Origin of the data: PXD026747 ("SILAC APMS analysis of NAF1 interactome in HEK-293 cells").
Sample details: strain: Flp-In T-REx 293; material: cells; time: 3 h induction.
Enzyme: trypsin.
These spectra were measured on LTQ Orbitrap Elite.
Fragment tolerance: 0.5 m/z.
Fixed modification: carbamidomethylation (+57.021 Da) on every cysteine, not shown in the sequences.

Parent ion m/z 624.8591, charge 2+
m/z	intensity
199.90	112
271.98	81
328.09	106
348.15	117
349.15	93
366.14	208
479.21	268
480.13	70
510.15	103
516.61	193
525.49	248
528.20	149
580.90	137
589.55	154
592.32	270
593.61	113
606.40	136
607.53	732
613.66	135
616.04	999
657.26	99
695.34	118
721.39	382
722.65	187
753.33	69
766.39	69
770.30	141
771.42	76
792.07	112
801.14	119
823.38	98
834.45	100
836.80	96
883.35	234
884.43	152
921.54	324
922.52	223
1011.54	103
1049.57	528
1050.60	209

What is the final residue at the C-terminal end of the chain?
It is lysine (K).

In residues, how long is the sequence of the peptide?
Length: 11 residues.

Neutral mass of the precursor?
Taking the proton mass 1.00728 off the m/z and then multiplying by 2 gives 1247.704 Da.

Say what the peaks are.
366.14: y3
479.21: y4
592.32: y5
721.39: y6
834.45: y7
921.54: y8
1049.57: y9
525.49: y9++
589.55: y10++
199.90: b2
328.09: b3
528.20: b5
657.26: b6
770.30: b7
883.35: b8
1011.54: b9
348.15: y3-H2O
510.15: b5-H2O
753.33: b7-NH3
616.04: parent-H2O++
480.13: y4 M+1
771.42: b7 M+1
884.43: b8 M+1
922.52: y8 M+1
1050.60: y9 M+1

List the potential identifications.
AQQSLELIQSK(+4)
Chance of being right: 0.99